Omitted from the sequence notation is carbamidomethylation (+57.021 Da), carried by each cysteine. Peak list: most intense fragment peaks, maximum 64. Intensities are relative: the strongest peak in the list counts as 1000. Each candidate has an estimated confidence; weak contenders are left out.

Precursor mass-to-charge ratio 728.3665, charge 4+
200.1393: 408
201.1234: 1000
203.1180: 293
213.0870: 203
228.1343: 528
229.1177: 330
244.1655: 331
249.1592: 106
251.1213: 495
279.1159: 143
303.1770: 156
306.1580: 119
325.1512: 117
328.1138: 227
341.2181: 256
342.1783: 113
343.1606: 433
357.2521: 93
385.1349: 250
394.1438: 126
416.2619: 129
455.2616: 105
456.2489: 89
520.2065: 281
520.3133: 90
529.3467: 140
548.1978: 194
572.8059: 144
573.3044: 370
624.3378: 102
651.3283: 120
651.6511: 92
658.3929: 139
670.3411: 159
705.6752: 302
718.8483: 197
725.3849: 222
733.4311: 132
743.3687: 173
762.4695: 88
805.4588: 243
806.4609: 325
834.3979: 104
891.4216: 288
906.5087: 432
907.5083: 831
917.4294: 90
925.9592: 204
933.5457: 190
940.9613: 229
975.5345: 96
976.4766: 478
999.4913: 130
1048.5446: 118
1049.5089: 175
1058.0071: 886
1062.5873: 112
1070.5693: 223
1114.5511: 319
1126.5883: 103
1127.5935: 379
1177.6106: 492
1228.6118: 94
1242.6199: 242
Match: DLNLNLIYAVNTHMHADHITGSGYLK (90%)
Elemental formula: C129H200N36O39S
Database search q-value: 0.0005
Protein: Persulfide dioxygenase ETHE1, mitochondrial (PSYICH_LOCUS4897, A0A9P0CHT2)
Location: 76-101
Observed mass: 2909.437 Da
Order taken from the database: D1-L2, N5-L6, T12-D17, H18-I19, G21-K26
Peak identities: 624.3378 (y6); 725.3849 (y7); 975.5345 (y9); 834.3979 (y15++); 891.4216 (y16++); 940.9613 (y17++); 976.4766 (y18++); 651.3283 (y18+++); 1058.0071 (y19++); 705.6752 (y19+++); 1114.5511 (y20++); 743.3687 (y20+++); 229.1177 (b2); 343.1606 (b3); 456.2489 (b4); 1049.5089 (y19-NH3++); 325.1512 (b3-H2O); 201.1234 (a2); 341.2181 (int(LNL)); 342.1783 (int(NLN)); 455.2616 (int(LNLN))

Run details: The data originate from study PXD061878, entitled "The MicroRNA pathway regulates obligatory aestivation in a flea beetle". Sample species: Psylliodes chrysocephalus. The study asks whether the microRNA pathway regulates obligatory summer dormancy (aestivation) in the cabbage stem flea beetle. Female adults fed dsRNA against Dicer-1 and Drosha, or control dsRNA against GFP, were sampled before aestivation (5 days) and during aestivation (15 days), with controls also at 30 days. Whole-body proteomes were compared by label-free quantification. Recorded for this sample: material: whole body, adult females (pool of 4). Digestion protease: trypsin. Setup: Q Exactive, HCD.